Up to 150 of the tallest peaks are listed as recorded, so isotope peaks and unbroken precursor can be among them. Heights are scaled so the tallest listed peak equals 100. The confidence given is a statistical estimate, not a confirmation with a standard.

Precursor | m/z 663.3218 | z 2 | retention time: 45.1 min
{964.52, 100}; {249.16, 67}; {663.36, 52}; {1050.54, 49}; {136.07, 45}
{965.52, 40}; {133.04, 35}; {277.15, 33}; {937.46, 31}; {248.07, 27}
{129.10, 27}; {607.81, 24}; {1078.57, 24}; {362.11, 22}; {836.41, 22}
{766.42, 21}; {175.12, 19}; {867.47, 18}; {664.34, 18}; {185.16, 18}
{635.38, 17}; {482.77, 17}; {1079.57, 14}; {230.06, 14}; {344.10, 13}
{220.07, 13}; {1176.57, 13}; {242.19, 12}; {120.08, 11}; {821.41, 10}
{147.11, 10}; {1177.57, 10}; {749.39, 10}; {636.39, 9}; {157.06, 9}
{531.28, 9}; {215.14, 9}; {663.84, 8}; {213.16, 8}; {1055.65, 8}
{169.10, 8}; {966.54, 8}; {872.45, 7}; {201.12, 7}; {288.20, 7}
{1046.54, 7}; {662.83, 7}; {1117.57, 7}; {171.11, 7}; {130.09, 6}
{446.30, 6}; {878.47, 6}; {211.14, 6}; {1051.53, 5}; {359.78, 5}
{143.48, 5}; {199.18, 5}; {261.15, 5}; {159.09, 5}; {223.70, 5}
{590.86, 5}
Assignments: 964.52 y8, 965.52 y8 iso1, 133.04 a1, 248.07 b2, 1078.57 y9, 362.11 b3, 766.42 y6, 175.12 y1, 867.47 y7, 635.38 y5, 482.77 y8++, 1079.57 y9 iso1, 230.06 b2-H2O, 344.10 b3-H2O, 220.07 a2, 120.08 F immonium, 749.39 y6-NH3, 636.39 y5 iso1, 288.20 y2
First choice: C[Carbamidomethyl]SNPTMSFIIR
Assignment confidence: 0.99
Monoisotopic mass: 1324.6268 Da; Mass error: +1.7 ppm; Intensity explained: 42%; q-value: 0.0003; Measured neutral mass: 1324.629 Da; Order not fixed by the main ion series: C1-S2, S7-I9

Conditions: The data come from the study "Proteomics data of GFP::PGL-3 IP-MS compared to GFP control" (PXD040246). The sample was prepared from Caenorhabditis elegans. Conditions of this sample: material: embryos; treatment: heat stress (26 °C); extract: GFP-Trap immunoprecipitation. Digestion was done with trypsin. Precursors were fragmented using HCD; instrument: Orbitrap Exploris 480.